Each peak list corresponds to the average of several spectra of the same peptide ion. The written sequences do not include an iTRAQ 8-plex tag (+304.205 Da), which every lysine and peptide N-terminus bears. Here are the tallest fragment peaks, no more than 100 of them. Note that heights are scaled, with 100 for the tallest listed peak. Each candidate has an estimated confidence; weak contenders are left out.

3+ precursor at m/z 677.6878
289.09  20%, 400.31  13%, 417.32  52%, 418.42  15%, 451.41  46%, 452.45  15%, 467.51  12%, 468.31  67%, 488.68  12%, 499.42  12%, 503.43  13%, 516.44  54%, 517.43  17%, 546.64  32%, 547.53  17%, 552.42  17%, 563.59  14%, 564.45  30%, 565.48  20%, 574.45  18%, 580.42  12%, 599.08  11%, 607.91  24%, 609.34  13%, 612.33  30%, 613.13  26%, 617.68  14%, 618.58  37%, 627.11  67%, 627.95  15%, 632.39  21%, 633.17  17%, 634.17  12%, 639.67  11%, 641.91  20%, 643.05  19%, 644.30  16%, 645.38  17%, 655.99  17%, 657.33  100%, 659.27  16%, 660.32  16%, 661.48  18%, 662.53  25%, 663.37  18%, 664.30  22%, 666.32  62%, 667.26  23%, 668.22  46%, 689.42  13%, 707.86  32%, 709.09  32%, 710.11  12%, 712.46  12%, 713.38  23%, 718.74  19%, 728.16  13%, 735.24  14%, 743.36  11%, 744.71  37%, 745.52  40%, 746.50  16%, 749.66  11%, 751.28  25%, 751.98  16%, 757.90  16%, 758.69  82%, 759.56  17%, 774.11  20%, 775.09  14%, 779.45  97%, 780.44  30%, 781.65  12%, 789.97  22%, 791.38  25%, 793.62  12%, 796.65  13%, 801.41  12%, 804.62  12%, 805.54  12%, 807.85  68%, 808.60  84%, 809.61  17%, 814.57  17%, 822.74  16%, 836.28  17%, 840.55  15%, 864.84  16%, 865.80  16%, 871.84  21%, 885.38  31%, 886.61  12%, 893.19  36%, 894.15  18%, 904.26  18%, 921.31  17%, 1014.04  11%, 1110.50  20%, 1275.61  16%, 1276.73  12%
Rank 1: YPDVPSFLEYVQNR
Posterior probability: 99%
PTMs: only the fixed ones | Protein match: Ubiquitin C-terminal hydrolase 13 (UBP13, Q84WU2) | Location: 787-800 | Species: Arabidopsis thaliana
Fragment ions: 289.09 y2+; 400.31 y3-NH3+; 417.32 y3+; 418.42 y3+ isotope; 468.31 b1+; 516.44 y4+; 517.43 y4+ isotope; 612.33 b8++; 627.11 y10++; 758.69 b10++; 779.45 b4+; 780.44 b4+ isotope; 807.85 b11++; 808.60 y6+; 809.61 y6+ isotope

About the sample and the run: The biological material was derived from Arabidopsis thaliana. Fragmentation by CID. Fragment tolerance: 0.5 m/z.